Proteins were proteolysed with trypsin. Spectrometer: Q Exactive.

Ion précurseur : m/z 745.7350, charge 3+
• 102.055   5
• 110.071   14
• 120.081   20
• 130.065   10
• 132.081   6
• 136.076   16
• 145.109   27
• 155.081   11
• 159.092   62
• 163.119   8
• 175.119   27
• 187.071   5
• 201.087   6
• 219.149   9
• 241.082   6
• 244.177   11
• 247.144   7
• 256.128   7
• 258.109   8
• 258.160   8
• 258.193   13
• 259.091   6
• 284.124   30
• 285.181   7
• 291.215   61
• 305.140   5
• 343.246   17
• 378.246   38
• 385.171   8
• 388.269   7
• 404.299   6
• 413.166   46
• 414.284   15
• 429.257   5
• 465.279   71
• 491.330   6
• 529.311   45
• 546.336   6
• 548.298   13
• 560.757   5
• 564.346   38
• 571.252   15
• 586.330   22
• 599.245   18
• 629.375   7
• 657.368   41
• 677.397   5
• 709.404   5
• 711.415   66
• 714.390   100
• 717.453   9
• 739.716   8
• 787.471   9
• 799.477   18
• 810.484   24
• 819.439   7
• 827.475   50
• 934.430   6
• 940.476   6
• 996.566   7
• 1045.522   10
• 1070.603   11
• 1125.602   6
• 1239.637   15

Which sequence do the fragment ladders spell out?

Since the precursor at m/z 745.7350 has charge 3+, its neutral mass is 2234.183 Da.

y series read C-terminus first; origin at water plus a proton (19.018):
y1 291.215: +272.197 = K(+144.10)
y2 378.246: +87.031 = S
y3 465.279: +87.033 = S
y4 564.346: +99.067 = V
y5 711.415: +147.069 = F
y6 810.484: +99.069 = V
y7 996.566: +186.082 = W
y8 1125.602: +129.036 = E
Final y -> MH+: 1109.59 = an open gap

The b series goes from the N-terminus, and its starting value is a proton (1.007):
b1 244.177: +243.170 = V with the terminal +144.10
b2 343.246: +99.069 = V
b3 414.284: +71.038 = A
b4 529.311: +115.027 = D
b5 586.330: +57.019 = G
b6 657.368: +71.038 = A
b7 714.390: +57.022 = G
b8 827.475: +113.085 = L/I
b? 1239.637: +412.162 = an open gap

Joining the ladders at b 827.475 and y 1125.602: 283.12 = tentatively P + W, order unknown

What the steps support is (itraq4)-VVADGAGL{283.12}EWVFVSSK(itraq4); they leave the rest open. I and L are not distinguished.

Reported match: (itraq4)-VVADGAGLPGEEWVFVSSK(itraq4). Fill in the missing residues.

Gap 283.12 -> PGE (283.117)
The whole peptide comes to 2234.183 Da, against 2234.183 measured.

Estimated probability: 99%
Peak identities:
immonium E	102.055
immonium F	120.081
tag ion	145.109
internal-PG	155.081
immonium W	159.092
internal-AD	187.071
internal-VF-CO	219.149
internal-EE-H2O	241.082
b1	244.177
internal-VF	247.144
internal-EE	259.091
internal-PGE	284.124
y1	291.215
b2	343.246
y2	378.246
internal-PGEE	413.166
b3	414.284
y3	465.279
b4	529.311
y4-H2O	546.336
y4	564.346
b5	586.330
internal-PGEEW	599.245
a6	629.375
b6	657.368
y5	711.415
b7	714.390
a8	799.477
y6	810.484
b8	827.475
y7	996.566
y8	1125.602
b12	1239.637